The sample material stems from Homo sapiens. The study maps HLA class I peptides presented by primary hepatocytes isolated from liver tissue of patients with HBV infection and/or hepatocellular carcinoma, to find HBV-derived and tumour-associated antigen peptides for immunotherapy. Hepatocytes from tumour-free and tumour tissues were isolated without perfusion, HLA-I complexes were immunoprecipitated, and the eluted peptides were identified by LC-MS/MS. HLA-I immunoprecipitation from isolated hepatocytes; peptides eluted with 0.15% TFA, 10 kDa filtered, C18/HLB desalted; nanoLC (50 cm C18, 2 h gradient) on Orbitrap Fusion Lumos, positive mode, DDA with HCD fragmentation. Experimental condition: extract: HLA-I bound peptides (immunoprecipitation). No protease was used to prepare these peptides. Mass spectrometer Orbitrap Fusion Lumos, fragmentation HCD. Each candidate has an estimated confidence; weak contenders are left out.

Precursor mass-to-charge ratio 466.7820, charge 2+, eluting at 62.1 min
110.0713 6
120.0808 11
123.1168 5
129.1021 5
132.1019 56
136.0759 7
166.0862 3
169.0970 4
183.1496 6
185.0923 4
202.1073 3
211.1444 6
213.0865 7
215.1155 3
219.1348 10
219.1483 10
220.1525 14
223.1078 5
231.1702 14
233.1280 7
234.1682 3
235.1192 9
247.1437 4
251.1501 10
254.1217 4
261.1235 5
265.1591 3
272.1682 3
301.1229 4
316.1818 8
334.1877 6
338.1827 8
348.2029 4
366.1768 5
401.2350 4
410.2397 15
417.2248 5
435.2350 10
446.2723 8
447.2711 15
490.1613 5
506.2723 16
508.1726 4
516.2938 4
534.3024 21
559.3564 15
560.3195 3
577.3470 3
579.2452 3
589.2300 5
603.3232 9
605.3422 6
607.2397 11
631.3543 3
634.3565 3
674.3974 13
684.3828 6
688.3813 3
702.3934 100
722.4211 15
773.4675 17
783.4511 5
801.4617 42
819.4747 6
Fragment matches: 110.0713 is imm(H); 132.1019 is y1; 169.0970 is internal PA; 185.0923 is internal SP; 231.1702 is y2; 235.1192 is internal PH; 251.1501 is internal HL; 316.1818 is b6^2; 334.1877 is b3; 338.1827 is internal HLS; 348.2029 is internal PHL; 401.2350 is b8^2; 435.2350 is internal PHLS; 447.2711 is b4; 516.2938 is b5-H2O; 534.3024 is b5; 603.3232 is internal PHLSPA; 631.3543 is b6; 674.3974 is a7; 684.3828 is b7-H2O; 702.3934 is b7; 773.4675 is a8; 783.4511 is b8-H2O; 801.4617 is b8
Interpretation: VPHLSPAVI
Confidence: very high, 99%
Alternative assignments: none
Modifications: none
Formula: C44H73N11O11
Theoretical neutral mass: 931.5491 Da
Mass error: +0.4 ppm
Matched intensity: 59%
Bond coverage: 6 of 8
Protein: Multiple PDZ domain protein (MPDZ, O75970)
Observed mass: 931.549 Da
Residues the ladder does not order: V1-H3